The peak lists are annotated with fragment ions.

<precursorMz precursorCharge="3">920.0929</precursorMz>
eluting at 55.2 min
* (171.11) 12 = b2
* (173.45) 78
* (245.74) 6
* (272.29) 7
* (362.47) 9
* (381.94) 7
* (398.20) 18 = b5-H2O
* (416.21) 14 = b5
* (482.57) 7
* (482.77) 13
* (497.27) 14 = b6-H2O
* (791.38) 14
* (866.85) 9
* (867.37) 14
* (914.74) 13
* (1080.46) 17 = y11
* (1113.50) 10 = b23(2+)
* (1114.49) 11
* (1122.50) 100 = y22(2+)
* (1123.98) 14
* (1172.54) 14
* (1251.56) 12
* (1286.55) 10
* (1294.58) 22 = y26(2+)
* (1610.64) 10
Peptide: AVSGTVPVYHHTGSEGVSSDSGNDSVGR [0.60]
Measured neutral mass: 2757.257 Da

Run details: Proteins were digested with trypsin. Note that the instrument was Orbitrap Fusion.